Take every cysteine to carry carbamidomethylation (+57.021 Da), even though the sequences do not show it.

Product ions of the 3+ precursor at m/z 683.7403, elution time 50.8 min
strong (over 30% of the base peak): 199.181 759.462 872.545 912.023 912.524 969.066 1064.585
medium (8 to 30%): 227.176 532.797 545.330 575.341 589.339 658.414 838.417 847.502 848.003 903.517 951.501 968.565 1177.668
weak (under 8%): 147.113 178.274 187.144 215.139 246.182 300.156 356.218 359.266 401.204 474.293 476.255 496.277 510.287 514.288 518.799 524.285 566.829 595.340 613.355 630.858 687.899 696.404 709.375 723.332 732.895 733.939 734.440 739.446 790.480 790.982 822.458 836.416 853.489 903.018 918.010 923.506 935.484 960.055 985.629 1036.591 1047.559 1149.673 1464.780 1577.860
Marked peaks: [(147.113, "y1"), (246.182, "y2"), (359.266, "y3"), (474.293, "y4"), (545.330, "y5"), (658.414, "y6"), (759.462, "y7"), (872.545, "y8"), (985.629, "y9"), (733.939, "y14++"), (790.480, "y15++"), (847.502, "y16++"), (912.023, "y17++"), (968.565, "y18++"), (227.176, "b2"), (356.218, "b3"), (739.446, "b6"), (853.489, "b8"), (1064.585, "b10"), (532.797, "b10++"), (1177.668, "b11"), (589.339, "b11++"), (696.404, "b13++"), (903.018, "y17-H2O++"), (903.517, "y17-NH3++"), (960.055, "y18-NH3++"), (1047.559, "b10-NH3"), (524.285, "b10-NH3++"), (199.181, "a2"), (1036.591, "a10"), (1149.673, "a11"), (187.144, "IT-CO internal"), (215.139, "IT internal"), (300.156, "LAD internal"), (401.204, "TLAD internal"), (734.440, "y14++ M+1"), (790.982, "y15++ M+1"), (848.003, "y16++ M+1"), (912.524, "y17++ M+1"), (969.066, "y18++ M+1")]
Candidate: ILENLRGGPNIITLADIVK, 99%
Modified residues: none
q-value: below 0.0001
Precursor neutral mass: 2048.199 Da
Stretches of unproven order: P9-N10

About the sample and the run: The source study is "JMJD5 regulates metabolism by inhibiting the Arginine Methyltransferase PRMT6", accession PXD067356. Species in the dataset: Homo sapiens and Mus musculus. The sample: genotype: JMJD5 catalytically dead mutant. Cleavage enzyme: trypsin. MS2 spectra: HCD, acquired on Orbitrap Fusion Lumos.